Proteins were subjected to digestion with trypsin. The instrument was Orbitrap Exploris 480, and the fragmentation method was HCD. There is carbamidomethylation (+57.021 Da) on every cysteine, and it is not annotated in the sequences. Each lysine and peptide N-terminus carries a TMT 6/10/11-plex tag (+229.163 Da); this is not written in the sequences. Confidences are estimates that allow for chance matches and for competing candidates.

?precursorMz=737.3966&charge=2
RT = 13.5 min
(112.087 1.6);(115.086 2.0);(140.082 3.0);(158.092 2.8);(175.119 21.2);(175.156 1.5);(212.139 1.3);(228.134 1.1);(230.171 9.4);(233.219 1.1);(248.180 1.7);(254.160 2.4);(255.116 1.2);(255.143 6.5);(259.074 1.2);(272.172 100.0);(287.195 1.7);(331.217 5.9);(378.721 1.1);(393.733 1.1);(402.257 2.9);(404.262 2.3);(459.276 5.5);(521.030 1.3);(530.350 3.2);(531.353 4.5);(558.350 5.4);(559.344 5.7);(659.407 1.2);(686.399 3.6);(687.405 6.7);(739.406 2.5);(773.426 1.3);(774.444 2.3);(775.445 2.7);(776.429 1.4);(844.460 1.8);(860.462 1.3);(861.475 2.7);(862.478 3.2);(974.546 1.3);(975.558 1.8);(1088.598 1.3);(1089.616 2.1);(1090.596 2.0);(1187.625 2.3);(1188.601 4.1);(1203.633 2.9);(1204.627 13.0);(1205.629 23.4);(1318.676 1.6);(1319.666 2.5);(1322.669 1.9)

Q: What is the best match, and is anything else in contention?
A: TAGVQSSLNDPR
Posterior probability: 99%

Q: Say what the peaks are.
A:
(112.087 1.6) imm(R-17);(115.086 2.0) ?;(140.082 3.0) ?;(158.092 2.8) y1-17;(175.119 21.2) y1;(175.156 1.5) ?;(212.139 1.3) ?;(228.134 1.1) int. VQ;(230.171 9.4) cleaved tag;(233.219 1.1) ?;(248.180 1.7) ?;(254.160 2.4) y2-18;(255.116 1.2) ?;(255.143 6.5) y2-17;(259.074 1.2) ?;(272.172 100.0) y2;(287.195 1.7) ?;(331.217 5.9) b1;(378.721 1.1) ?;(393.733 1.1) ?;(402.257 2.9) b2;(404.262 2.3) ?;(459.276 5.5) b3;(521.030 1.3) ?;(530.350 3.2) a4;(531.353 4.5) ?;(558.350 5.4) b4;(559.344 5.7) ?;(659.407 1.2) ?;(686.399 3.6) b5;(687.405 6.7) ?;(739.406 2.5) ?;(773.426 1.3) b6;(774.444 2.3) ?;(775.445 2.7) ?;(776.429 1.4) ?;(844.460 1.8) ?;(860.462 1.3) b7;(861.475 2.7) ?;(862.478 3.2) ?;(974.546 1.3) ?;(975.558 1.8) ?;(1088.598 1.3) ?;(1089.616 2.1) ?;(1090.596 2.0) ?;(1187.625 2.3) ?;(1188.601 4.1) ?;(1203.633 2.9) ?;(1204.627 13.0) ?;(1205.629 23.4) ?;(1318.676 1.6) ?;(1319.666 2.5) ?;(1322.669 1.9) ?

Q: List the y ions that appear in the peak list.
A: y1 and y2.

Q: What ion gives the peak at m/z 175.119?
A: m/z 175.119: y1, the last residue (R), charge 1+.